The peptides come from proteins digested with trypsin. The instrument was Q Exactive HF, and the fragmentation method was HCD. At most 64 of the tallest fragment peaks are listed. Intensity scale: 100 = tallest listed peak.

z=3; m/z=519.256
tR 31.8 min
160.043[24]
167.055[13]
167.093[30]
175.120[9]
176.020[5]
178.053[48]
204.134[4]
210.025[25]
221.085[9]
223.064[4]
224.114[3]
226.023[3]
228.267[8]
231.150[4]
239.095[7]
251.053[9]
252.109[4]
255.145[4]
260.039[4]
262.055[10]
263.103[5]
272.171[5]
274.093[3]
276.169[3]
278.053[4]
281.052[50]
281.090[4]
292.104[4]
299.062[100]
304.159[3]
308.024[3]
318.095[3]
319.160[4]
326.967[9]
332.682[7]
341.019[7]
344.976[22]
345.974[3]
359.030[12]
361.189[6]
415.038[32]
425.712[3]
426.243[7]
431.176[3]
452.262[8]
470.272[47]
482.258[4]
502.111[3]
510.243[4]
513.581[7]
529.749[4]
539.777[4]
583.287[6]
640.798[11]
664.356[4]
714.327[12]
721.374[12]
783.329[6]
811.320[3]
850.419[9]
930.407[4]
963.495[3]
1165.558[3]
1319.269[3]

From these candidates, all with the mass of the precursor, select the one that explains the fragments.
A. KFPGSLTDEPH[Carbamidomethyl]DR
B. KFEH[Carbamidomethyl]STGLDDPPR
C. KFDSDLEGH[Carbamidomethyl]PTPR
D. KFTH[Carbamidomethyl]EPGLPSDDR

The answer is KFDSDLEGH[Carbamidomethyl]PTPR, option C. Matched ions (b and y): 4 for A, 5 for B, 17 for C and 4 for D.

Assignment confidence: probable, 90%
Peak identities:
175.12,y1
255.15,y2-NH3
272.17,y2
276.17,b2
318.10,int DSD
332.68,y5^2
361.19,y6^2
425.71,y7^2
431.18,int DSDL
452.26,y4-H2O
470.27,y4
482.26,y8^2
513.58,prec-NH3^3
539.78,y9^2
583.29,y10^2
640.80,y11^2
664.36,y5
714.33,y12^2
721.37,y6
850.42,y7
963.50,y8
1165.56,y10